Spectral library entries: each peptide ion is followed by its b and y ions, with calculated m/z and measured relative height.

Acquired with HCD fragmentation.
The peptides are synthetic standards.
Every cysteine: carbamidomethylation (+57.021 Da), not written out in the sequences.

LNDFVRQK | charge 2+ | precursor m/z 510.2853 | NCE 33
147.113,40 [y1]|228.134,22 [b2]|339.208,10 [y5(2+)]|343.161,24 [b3]|396.722,11 [y6(2+)]|
431.272,26 [y3]|453.743,47 [y7(2+)]|530.341,29 [y4]|677.409,61 [y5]|745.399,6 [b6]|
792.436,100 [y6]|873.458,9 [b7]|906.479,62 [y7]

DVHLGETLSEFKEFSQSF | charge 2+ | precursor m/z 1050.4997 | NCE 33
166.086,8 [y1]|253.118,6 [y2]|352.162,100 [b3]|381.177,3 [y3]|465.246,21 [b4]|
468.209,2 [y4]|522.267,10 [b5]|615.277,2 [y5]|651.310,12 [b6]|725.348,2 [y12(2+)]|
743.365,4 [b13(2+)]|752.357,6 [b7]|860.415,3 [b15(2+)]|865.441,6 [b8]|872.415,5 [y7]|
943.452,5 [y16(2+)]|952.473,4 [b9]|992.986,2 [y17(2+)]|1019.483,3 [y8]|1081.516,5 [b10]|
1228.584,6 [b11]|1235.558,2 [y10]|1356.679,2 [b12]

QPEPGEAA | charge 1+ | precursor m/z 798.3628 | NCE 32
226.119,9 [b2]|355.161,52 [b3]|444.209,100 [y5]|573.251,7 [y6]|670.304,6 [y7]|
709.315,4 [b7]

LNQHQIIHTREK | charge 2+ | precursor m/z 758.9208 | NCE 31
228.134,15 [b2]|356.193,23 [b3]|432.257,15 [y3]|493.252,38 [b4]|533.304,38 [y4]|
581.328,77 [y9(2+)]|621.310,69 [b5]|645.357,31 [y10(2+)]|670.363,100 [y5]|685.868,46 [b11(2+)]|
702.379,54 [y11(2+)]|734.394,62 [b6]|783.447,77 [y6]|847.478,38 [b7]|896.531,69 [y7]|
984.537,15 [b8]|1024.590,77 [y8]|1161.649,46 [y9]|1289.707,8 [y10]

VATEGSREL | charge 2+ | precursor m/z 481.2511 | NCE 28
132.102,1 [y1]|171.113,40 [b2]|272.160,9 [b3]|345.674,2 [y6(2+)]|396.198,23 [y7(2+)]|
415.704,2 [b8(2+)]|417.246,2 [y3]|431.717,2 [y8(2+)]|504.278,7 [y4]|561.299,80 [y5]|
690.342,42 [y6]|791.389,100 [y7]|830.400,2 [b8]|862.427,36 [y8]

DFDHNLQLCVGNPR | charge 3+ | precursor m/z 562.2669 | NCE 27
175.119,2 [y1]|263.103,4 [b2]|271.656,5 [y5(2+)]|272.172,9 [y2]|351.671,17 [y6(2+)]|
371.661,9 [b6(2+)]|386.215,6 [y3]|408.213,8 [y7(2+)]|435.691,27 [b7(2+)]|443.236,100 [y4]|
492.233,15 [b8(2+)]|515.188,3 [b4]|542.305,80 [y5]|572.248,4 [b9(2+)]|629.231,12 [b5]|
702.335,73 [y6]|711.849,3 [y12(2+)]|742.315,22 [b6]|815.419,32 [y7]|870.374,42 [b7]|
983.458,18 [b8]|1143.489,5 [b9]

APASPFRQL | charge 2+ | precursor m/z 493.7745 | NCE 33
132.102,2 [y1]|169.097,57 [b2]|240.134,13 [b3]|327.166,9 [b4]|330.695,14 [y5(2+)]|
374.211,4 [y6(2+)]|416.262,4 [y3]|458.256,26 [y8(2+)]|563.330,9 [y4]|660.383,100 [y5]|
747.415,78 [y6]|818.452,98 [y7]|915.505,11 [y8]

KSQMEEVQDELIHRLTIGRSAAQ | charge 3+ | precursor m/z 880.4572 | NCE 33
147.076,100 [y1]|216.134,9 [b2]|218.114,14 [y2]|344.193,5 [b3]|475.233,5 [b4]|
536.815,4 [y10(2+)]|589.305,5 [y6]|604.276,5 [b5]|605.344,10 [y11(2+)]|661.886,9 [y12(2+)]|
718.428,20 [y13(2+)]|733.319,5 [b6]|782.950,69 [y14(2+)]|784.375,5 [b13(2+)]|840.463,15 [y15(2+)]|
904.492,34 [y16(2+)]|916.521,8 [y9]|954.026,45 [y17(2+)]|1018.548,41 [y18(2+)]|1075.472,9 [b9]|
1083.069,52 [y19(2+)]|1148.589,49 [y20(2+)]|1212.619,14 [y21(2+)]|1247.148,8 [b22(2+)]|1256.135,51 [y22(2+)]

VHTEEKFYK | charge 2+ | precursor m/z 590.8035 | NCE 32
147.113,21 [y1]|237.135,100 [b2]|310.176,18 [y2]|338.182,9 [b3]|422.216,1 [y6(2+)]|
457.245,13 [y3]|467.225,3 [b4]|517.751,3 [b8(2+)]|541.269,70 [y8(2+)]|585.340,8 [y4]|
596.267,6 [b5]|714.382,9 [y5]|724.362,3 [b6]|843.425,16 [y6]|871.431,4 [b7]|
944.472,84 [y7]|1034.494,5 [b8]|1081.531,3 [y8]

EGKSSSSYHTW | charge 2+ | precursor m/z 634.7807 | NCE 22
205.097,9 [y1]|306.145,53 [y2]|315.166,11 [b3]|402.198,11 [b4]|443.204,17 [y3]|
482.212,24 [b9(2+)]|489.230,7 [b5]|532.736,100 [b10(2+)]|541.749,36 [y9(2+)]|570.259,36 [y10(2+)]|
663.294,7 [b7]|780.331,11 [y6]|867.363,15 [y7]|954.395,63 [y8]|963.417,36 [b9]